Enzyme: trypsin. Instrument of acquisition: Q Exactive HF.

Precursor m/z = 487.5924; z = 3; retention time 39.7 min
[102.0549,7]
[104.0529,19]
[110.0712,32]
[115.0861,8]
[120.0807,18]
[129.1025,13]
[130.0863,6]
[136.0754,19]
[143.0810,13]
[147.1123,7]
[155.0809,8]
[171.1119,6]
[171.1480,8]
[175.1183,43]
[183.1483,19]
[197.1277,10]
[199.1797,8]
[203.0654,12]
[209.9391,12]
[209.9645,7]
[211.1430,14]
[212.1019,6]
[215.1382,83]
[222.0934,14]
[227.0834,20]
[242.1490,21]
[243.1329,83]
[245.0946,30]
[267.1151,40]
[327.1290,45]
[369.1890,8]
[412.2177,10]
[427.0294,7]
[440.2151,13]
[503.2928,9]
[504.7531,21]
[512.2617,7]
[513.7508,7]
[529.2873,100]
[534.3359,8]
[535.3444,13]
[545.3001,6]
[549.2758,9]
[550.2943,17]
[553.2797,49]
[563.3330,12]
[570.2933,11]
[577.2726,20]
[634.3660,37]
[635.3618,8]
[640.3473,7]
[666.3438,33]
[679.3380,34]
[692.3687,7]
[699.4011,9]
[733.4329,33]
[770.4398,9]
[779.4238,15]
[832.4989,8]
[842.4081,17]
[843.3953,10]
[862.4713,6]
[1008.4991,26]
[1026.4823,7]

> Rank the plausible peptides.
IELPGGDIHPAWR [confident]

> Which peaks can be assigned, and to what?
175.12 -> y1; 529.29 -> y4; 666.34 -> y5; 779.42 -> y6; 1008.50 -> y9; 504.75 -> y9++; 553.28 -> y10++; 369.19 -> y10+++; 243.13 -> b2; 512.26 -> y4-NH3; 215.14 -> a2; 155.08 -> internal PG; 183.15 -> internal LP-CO; 211.14 -> internal LP; 212.10 -> internal PGG; 327.13 -> internal PGGD; 440.22 -> internal PGGDI; 577.27 -> internal PGGDIH; 102.05 -> Imm-E; 110.07 -> Imm-H